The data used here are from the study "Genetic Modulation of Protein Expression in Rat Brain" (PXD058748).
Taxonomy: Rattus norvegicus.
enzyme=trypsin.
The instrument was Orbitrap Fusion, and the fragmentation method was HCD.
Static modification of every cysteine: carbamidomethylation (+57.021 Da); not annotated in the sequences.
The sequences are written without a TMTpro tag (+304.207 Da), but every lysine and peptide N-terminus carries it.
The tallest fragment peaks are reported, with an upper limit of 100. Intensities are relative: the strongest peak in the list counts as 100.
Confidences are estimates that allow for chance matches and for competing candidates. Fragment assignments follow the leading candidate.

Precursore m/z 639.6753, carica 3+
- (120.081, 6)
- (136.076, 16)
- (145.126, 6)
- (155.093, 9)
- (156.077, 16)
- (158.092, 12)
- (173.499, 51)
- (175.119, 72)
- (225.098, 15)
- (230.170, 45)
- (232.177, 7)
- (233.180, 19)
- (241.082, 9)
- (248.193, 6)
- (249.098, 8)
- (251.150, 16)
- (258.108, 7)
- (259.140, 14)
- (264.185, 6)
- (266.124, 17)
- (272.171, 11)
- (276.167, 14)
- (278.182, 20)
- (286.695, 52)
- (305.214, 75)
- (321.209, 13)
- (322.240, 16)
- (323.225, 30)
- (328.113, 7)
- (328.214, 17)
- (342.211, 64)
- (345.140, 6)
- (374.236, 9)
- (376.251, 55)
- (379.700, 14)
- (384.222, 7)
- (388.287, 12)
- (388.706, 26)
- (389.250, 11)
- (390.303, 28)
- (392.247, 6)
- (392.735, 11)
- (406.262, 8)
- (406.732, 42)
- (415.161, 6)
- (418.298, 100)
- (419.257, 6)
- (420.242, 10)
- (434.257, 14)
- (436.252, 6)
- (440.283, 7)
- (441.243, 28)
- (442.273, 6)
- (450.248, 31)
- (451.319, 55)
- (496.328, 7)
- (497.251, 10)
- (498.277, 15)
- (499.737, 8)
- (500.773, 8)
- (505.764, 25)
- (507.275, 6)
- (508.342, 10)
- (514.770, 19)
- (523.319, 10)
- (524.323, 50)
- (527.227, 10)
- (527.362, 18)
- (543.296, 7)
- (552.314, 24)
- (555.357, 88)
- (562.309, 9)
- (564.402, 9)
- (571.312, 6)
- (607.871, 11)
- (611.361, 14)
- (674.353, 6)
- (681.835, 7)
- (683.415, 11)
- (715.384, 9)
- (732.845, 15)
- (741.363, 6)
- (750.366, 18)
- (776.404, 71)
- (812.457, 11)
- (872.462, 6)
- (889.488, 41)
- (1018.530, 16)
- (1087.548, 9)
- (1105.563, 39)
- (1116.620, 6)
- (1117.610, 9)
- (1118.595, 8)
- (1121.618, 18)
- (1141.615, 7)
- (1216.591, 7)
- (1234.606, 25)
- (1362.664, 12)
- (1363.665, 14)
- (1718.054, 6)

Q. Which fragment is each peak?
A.
175.119	y1 +R
276.167	y2 +T
389.250	y3 +L
552.314	y4 +Y
776.404	y6 +HS
388.706	y6^2
889.488	y7 +L
1018.530	y8 +E
1105.563	y9 +S
1234.606	y10 +E
1362.664	y11 +Q
681.835	y11^2
750.366	y12^2 +H
418.298	b1 +I
555.357	b2 +H
278.182	b2^2
683.415	b3 +Q
342.211	b3^2
812.457	b4 +E
406.732	b4^2
450.248	b5^2 +S
514.770	b6^2 +E
1141.615	b7 +L
571.312	b7^2
158.092	y1-NH3
259.140	y2-NH3
379.700	y6-H2O^2
872.462	y7-NH3
1087.548	y9-H2O
1216.591	y10-H2O
741.363	y12-H2O^2
441.243	b5-H2O^2
505.764	b6-H2O^2
562.309	b7-H2O^2
674.353	b9-H2O^2
390.303	a1
527.362	a2
225.098	int. HS
251.150	int. LH
258.108	int. QE
266.124	int. HQ
345.140	int. QES
136.076	immonium Y
305.214	whole tag
1363.665	y11 iso1

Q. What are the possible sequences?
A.
1. IHQESELHSYLTR (almost certain, 99%)

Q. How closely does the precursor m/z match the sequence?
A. With a calculated m/z of 639.6765, the error comes to -1.9 ppm.

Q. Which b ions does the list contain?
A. b1, b2, b3, b4, b5, b6 and b7.

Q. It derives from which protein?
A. E3 ubiquitin-protein ligase CHIP (Stub1, A6HD62), residues 156 to 168.